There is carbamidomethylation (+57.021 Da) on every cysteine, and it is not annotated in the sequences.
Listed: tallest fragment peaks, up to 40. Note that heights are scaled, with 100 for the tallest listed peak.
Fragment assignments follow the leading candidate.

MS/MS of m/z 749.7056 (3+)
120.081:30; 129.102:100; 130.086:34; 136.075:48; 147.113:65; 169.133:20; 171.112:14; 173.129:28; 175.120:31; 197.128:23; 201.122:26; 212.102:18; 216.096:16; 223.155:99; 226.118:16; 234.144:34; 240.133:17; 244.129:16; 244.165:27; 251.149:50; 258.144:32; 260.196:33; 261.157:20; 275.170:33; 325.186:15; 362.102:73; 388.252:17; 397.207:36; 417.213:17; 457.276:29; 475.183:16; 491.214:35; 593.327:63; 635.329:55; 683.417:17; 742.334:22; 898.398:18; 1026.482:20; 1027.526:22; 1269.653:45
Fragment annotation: 129.102 is y1-H2O, 223.155 is a2, 147.113 is y1, 593.327 is y5, 251.149 is b2, 136.075 is imm(Y), 397.207 is y3, 130.086 is y1-NH3, 234.144 is y2, 742.334 is b7
Matches:
  HISSSTELDKENAEIPVYSK 0.90
Elemental formula: C97H155N25O36; Calculated monoisotopic mass: 2246.1067 Da; Precursor error: -5.2 ppm; Share of listed intensity explained: 41%; Backbone bonds with an ion: 6 of 19; From protein: Outer kinetochore KNL1 complex subunit KNL1 (Knl1, Q66JQ7); Protein's organism: Mus musculus; Observed mass: 2246.095 Da

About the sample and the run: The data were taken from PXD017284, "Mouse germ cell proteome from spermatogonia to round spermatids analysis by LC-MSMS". Sample from Mus musculus. Experimental condition: material: male germ cells; time: round spermatids; fraction: fraction 1. Protease for the digest: trypsin. Spectra were acquired by HCD fragmentation; the instrument was Q Exactive HF.